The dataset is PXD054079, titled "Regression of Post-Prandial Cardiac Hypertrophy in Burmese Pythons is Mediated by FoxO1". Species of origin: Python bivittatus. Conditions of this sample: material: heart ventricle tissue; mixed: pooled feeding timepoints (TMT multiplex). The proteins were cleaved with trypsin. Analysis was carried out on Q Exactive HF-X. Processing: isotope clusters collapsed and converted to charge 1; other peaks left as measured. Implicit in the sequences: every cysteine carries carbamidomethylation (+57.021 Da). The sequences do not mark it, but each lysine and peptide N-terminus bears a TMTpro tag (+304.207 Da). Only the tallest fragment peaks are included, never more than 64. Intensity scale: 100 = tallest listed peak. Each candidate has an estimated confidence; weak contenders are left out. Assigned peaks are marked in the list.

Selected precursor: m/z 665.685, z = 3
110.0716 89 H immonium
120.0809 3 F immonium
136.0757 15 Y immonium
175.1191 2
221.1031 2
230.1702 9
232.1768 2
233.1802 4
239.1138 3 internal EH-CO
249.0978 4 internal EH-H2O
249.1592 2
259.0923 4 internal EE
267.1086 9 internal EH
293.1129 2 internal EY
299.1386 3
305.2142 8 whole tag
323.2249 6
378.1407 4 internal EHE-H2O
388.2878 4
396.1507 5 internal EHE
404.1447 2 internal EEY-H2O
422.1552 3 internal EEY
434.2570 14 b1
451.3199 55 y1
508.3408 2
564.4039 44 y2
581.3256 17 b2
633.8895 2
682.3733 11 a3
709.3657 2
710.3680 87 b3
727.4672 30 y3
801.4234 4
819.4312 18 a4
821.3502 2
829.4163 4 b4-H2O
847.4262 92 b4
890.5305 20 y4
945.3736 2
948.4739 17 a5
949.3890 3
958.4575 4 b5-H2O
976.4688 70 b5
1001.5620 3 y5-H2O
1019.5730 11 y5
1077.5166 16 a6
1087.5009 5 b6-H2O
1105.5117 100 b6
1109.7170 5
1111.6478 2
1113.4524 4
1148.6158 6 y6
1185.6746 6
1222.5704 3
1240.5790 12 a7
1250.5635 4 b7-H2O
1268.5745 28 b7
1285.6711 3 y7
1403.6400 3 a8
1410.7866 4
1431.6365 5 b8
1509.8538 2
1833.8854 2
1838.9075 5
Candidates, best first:
- EFEHEEYYLK (almost certain)
Modifications: only the fixed ones | Intensity explained: 91% | Bonds covered: 9 of 9 | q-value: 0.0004 | Source protein: Serine beta-lactamase-like protein LACTB, mitochondrial (LACTB, A0A9F2QW74) | Location: 230-239 | Organism: Python bivittatus | Residues whose order the peaks leave open: none